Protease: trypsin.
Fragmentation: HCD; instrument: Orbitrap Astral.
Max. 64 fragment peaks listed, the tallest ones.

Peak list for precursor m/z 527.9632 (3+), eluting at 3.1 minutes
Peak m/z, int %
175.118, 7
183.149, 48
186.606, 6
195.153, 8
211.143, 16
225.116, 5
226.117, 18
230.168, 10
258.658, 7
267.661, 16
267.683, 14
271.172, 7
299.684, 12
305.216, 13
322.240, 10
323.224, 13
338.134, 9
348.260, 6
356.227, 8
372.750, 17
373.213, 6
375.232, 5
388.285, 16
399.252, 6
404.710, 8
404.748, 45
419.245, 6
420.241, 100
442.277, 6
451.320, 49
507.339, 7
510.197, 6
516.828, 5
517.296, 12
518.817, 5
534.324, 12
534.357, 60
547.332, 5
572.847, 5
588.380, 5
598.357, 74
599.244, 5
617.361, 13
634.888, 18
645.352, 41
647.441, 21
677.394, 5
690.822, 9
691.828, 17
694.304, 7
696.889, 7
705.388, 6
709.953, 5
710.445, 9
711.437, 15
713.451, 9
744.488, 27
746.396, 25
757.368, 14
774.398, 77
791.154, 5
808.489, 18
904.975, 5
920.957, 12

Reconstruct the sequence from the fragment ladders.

Since the precursor at m/z 527.9632 has charge 3+, its neutral mass is 1580.868 Da.

Starting from water plus a proton (19.018), the y series reads from the C-terminus:
y1 451.320: +432.302 = K(+304.21)
y2 598.357: +147.037 = M(+15.99)
y3 711.437: +113.080 = L/I
y4 808.489: +97.052 = P
Beyond the last y ion, up to the whole peptide (MH+): 773.39 = an unresolved gap

Reading the b ions from the N-terminus, with a proton (1.007) as the start:
b1 420.241: +419.234 = D with the terminal +304.21
b2 517.296: +97.055 = P
b3 645.352: +128.056 = Q
b4 774.398: +129.046 = E

So the match is (+304.21)-DPQEPIM(+15.99)K(+304.21), and its mass works out to 1580.873 Da. The mass differences alone cannot distinguish L from I.

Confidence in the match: confident
Fragment ions:
| m/z | ion |
|---|---|
| 183.149 | internal PI-CO |
| 211.143 | internal PI |
| 226.117 | internal PQ |
| 267.683 | y2-CH4SO 2+ |
| 299.684 | y2 2+ |
| 305.216 | tag ion |
| 356.227 | y3 2+ |
| 372.750 | y4-CH4SO 2+ |
| 404.748 | y4 2+ |
| 420.241 | b1 |
| 451.320 | y1 |
| 517.296 | b2 |
| 534.357 | y2-CH4SO |
| 598.357 | y2 |
| 617.361 | a3 |
| 645.352 | b3 |
| 647.441 | y3-CH4SO |
| 711.437 | y3 |
| 746.396 | a4 |
| 757.368 | b4-NH3 |
| 774.398 | b4 |
| 808.489 | y4 |